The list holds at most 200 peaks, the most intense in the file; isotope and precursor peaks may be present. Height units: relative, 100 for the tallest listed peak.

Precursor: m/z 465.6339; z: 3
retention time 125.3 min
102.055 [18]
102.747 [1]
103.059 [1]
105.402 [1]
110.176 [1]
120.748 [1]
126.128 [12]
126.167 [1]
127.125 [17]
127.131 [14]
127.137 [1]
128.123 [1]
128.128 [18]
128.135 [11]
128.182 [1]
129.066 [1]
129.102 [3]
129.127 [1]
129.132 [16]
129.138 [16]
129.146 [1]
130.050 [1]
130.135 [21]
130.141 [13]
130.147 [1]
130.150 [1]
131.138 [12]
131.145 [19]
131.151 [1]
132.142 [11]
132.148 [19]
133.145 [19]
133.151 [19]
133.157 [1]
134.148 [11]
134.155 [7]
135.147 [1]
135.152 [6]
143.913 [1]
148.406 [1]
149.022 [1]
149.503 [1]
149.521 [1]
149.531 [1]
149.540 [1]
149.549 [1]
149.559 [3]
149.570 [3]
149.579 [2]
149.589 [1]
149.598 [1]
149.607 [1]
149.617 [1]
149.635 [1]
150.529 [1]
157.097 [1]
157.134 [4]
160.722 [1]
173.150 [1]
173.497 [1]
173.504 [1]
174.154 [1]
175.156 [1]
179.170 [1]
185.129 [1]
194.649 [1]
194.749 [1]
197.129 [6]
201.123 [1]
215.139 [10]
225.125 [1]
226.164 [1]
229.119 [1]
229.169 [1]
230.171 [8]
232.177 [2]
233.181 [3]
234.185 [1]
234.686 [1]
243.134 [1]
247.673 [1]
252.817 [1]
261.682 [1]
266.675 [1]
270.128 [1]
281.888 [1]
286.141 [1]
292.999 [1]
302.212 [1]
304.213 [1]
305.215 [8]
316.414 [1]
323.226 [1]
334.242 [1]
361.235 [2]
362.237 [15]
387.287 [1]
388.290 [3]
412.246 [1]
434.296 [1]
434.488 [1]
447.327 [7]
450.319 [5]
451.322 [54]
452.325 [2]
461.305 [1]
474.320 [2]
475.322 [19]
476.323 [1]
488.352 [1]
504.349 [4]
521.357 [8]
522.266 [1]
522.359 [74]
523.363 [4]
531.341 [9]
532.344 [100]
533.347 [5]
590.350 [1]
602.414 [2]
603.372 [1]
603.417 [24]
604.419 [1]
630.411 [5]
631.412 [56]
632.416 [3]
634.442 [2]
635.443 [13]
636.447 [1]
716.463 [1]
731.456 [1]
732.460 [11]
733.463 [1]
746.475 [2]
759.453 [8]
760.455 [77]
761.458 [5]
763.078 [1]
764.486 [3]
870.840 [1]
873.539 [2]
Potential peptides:
- [+304.2071]-GLGVEIAK[+304.2071], 99%
Elemental formula: C51[13C]14H113N11[15N]4O17
Precursor mass error: +0.6 ppm
Share of listed intensity explained: 88%
Cleavages seen: 7 of 7
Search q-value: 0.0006
Residues the ladder does not order: none
Labelled peaks:
m/z 451.322: y1
m/z 226.164: y1++
m/z 522.359: y2
m/z 261.682: y2++
m/z 635.443: y3
m/z 764.486: y4
m/z 362.237: b1
m/z 475.322: b2
m/z 532.344: b3
m/z 631.412: b4
m/z 760.455: b5
m/z 873.539: b6
m/z 434.296: y1-NH3
m/z 746.475: y4-H2O
m/z 334.242: a1
m/z 447.327: a2
m/z 504.349: a3
m/z 603.417: a4
m/z 732.460: a5
m/z 129.102: int. GV-CO
m/z 157.097: int. GV
m/z 157.134: int. IA-CO
m/z 185.129: int. IA
m/z 201.123: int. VE-CO
m/z 215.139: int. EI-CO
m/z 225.125: int. EI-H2O
m/z 229.119: int. VE
m/z 243.134: int. EI
m/z 286.141: int. GVE
m/z 102.055: immonium E
m/z 305.215: whole tag
m/z 126.128: reporter ion
m/z 127.125: reporter ion
m/z 127.131: reporter ion
m/z 127.137: reporter ion
m/z 128.123: reporter ion
m/z 128.128: reporter ion
m/z 128.135: reporter ion
m/z 129.127: reporter ion
m/z 129.132: reporter ion
m/z 129.138: reporter ion
m/z 130.135: reporter ion
m/z 130.141: reporter ion
m/z 130.147: reporter ion
m/z 131.138: reporter ion
m/z 131.145: reporter ion
m/z 131.151: reporter ion
m/z 132.142: reporter ion
m/z 132.148: reporter ion
m/z 133.145: reporter ion
m/z 133.151: reporter ion
m/z 133.157: reporter ion
m/z 134.148: reporter ion
m/z 134.155: reporter ion
m/z 135.147: reporter ion
m/z 135.152: reporter ion
m/z 103.059: immonium E isotope
m/z 452.325: y1 isotope
m/z 476.323: b2 isotope
m/z 523.363: y2 isotope
m/z 533.347: b3 isotope
m/z 604.419: a4 isotope
m/z 632.416: b4 isotope
m/z 636.447: y3 isotope
m/z 733.463: a5 isotope
m/z 761.458: b5 isotope

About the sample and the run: organism=Mus musculus. Enzymatic digestion was performed using trypsin. Instrument and fragmentation method: Orbitrap Fusion, HCD.